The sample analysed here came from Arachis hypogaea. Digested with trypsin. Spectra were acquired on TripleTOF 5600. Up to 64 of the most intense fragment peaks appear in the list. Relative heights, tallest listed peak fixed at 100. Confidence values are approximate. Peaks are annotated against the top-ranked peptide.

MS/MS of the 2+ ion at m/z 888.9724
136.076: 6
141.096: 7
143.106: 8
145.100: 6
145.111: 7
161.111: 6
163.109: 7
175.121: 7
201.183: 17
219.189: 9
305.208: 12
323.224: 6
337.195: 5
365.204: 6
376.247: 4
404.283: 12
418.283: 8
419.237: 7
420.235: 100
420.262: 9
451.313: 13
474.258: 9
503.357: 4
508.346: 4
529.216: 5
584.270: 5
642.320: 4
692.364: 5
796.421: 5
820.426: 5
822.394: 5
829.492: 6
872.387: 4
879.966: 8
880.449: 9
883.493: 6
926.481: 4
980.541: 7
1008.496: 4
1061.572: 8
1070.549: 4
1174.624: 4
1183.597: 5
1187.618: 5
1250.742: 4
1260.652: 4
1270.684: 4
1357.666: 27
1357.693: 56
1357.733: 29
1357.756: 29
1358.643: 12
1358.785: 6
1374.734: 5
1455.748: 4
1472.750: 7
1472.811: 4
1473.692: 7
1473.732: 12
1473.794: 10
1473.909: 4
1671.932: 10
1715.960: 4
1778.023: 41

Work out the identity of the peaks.
175.121,y1
474.258,y4
829.492,y7
1260.652,y11
1357.693,y12
420.235,b1
1174.624,b8
1473.794,b11
1357.666,b10-NH3
1455.748,b11-H2O
879.966,parent-H2O²⁺
880.449,parent-NH3²⁺

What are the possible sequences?
1. (+304.21)-DPSSQELLEAVER [near certain, 99%]

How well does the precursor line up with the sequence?
The error is +5.3 ppm relative to the theoretical m/z of 888.9677.

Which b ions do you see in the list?
b1, b8 and b11.

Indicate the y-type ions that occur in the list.
y1, y4, y7, y11 and y12.

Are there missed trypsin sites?
None.